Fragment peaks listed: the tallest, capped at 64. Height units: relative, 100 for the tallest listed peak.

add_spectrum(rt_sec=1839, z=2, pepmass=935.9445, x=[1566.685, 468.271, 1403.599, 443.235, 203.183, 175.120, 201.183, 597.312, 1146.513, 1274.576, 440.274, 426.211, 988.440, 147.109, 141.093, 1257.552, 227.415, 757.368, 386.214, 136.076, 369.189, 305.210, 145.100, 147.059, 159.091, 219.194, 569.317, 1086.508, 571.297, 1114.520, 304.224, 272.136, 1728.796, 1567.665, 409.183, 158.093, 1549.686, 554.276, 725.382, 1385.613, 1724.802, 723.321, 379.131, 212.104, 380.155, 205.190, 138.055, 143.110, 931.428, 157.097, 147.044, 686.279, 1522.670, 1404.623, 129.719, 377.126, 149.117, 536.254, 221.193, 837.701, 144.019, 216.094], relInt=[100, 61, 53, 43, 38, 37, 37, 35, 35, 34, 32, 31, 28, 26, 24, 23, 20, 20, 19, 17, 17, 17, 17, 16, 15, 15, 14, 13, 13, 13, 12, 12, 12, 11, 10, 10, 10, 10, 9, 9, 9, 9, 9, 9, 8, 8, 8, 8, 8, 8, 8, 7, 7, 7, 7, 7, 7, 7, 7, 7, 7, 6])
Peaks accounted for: y(1) +R 175.120; y(3) +PN 386.214; y(4) +G 443.235; y(5) +Q 571.297; y(6) +W 757.368; y(7) +C[+71.0371] 931.428; y(8) +G 988.440; y(10) +GT 1146.513; y(11) +Q 1274.576; y(12) +E 1403.599; b(1) +[+304.2054]-Y 468.271; b(2) +E 597.312; b(3) +Q 725.382; b(7) 1114.520; y(1)-NH3 158.093; y(2)-NH3 272.136; y(3)-NH3 369.189; y(4)-NH3 426.211; y(5)-NH3 554.276; y(11)-NH3 1257.552; y(12)-H2O 1385.613; a(1) 440.274; a(2) 569.317; int. PN 212.104; imm Y 136.076; imm W 159.091; whole tag 305.210
Hits: {"[+304.2054]-YEQGTGC[+71.0371]WQGPNR": "good"}
Chemical formula: C73[13C]7H119N24[15N]O25S
Calculated monoisotopic mass: 1869.8735 Da
Precursor mass error: +0.5 ppm
Intensity explained: 55%
Measured neutral mass: 1869.874 Da
Residues the ladder does not order: G4-T5, P11-N12

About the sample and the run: Sample origin: Capra hircus. Sample conditions: strain: Anhui white goat; material: ovary; itraq mix: prepubertal and pubertal ovaries. Digested with trypsin. Spectra were acquired on Q Exactive HF.